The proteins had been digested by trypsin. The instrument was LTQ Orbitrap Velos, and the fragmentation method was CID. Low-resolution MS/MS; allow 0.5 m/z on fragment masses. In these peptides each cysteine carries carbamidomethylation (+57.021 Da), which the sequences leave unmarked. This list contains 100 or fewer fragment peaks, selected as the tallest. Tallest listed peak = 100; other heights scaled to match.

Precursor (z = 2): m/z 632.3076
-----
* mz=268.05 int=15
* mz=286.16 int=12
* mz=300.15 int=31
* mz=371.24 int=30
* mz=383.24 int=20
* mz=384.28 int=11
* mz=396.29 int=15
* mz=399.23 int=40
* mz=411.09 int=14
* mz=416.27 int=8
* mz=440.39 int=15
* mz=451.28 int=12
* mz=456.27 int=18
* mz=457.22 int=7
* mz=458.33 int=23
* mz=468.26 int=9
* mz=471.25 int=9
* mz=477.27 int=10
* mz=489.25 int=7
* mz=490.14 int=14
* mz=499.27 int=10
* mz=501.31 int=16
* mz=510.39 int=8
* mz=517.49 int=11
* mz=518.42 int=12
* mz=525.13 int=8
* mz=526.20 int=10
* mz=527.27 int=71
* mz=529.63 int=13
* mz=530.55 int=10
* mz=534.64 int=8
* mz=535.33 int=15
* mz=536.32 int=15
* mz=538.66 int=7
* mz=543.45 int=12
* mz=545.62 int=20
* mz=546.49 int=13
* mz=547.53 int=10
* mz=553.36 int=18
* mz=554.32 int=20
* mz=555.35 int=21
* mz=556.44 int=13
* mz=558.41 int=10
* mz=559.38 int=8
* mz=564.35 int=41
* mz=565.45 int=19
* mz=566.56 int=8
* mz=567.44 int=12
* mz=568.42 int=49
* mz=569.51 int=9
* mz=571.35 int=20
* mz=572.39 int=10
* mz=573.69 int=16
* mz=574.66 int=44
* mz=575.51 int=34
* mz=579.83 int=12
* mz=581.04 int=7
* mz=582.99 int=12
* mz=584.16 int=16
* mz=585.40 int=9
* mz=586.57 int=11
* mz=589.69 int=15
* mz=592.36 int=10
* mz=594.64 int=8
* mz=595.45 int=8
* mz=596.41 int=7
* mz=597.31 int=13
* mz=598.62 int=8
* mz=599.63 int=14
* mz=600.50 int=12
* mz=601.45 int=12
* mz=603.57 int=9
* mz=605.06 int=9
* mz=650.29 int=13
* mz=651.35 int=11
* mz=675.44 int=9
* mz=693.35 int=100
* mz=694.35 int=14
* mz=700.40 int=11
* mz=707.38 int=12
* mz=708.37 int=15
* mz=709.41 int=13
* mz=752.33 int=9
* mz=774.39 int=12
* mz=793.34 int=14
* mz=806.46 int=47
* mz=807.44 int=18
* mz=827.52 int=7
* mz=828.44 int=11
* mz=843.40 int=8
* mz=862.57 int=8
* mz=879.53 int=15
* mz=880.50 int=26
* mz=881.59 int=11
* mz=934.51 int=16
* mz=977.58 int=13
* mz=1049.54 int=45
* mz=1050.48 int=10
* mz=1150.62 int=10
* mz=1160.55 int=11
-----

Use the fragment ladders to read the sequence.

The precursor sits at m/z 632.3076 with charge 2+, so the neutral mass is 1262.601 Da.

From a start of water plus a proton (19.018), the y ions read from the C-terminal end:
y ion 477.27: +458.25 = a gap, not read here
y ion 564.35: +87.08 = S
y ion 693.35: +129.00 = E
y ion 806.46: +113.11 = L/I
y ion 934.51: +128.05 = K/Q
y ion 1049.54: +115.03 = D
y ion 1150.62: +101.08 = T
Mass difference, last y ion to MH+: 112.99 = L/I

b-ion series, N-terminus onward, starting at 1.007 (a proton):
b ion 458.33: +457.32 = a gap, not read here
b ion 571.35: +113.02 = L/I
b ion 700.40: +129.05 = E

These singly charged ions give only part of the sequence: LTD(K/Q)LES[458.25]. Any L could be I.

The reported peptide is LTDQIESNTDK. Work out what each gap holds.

458.25 = NTDK (calculated 458.213)
Total: 1262.599 Da calculated, 1262.601 Da from the precursor.

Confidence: near certain
Labelled peaks: y4 = 477.27 | y5 = 564.35 | y6 = 693.35 | y7 = 806.46 | y8 = 934.51 | y9 = 1049.54 | y9++ = 525.13 | y10 = 1150.62 | b4 = 458.33 | b5 = 571.35 | b6 = 700.40 | b5-H2O = 553.36 | b5-NH3 = 554.32 | y5 13C = 565.45 | y6 13C = 694.35 | y7 13C = 807.44 | y9 13C = 1050.48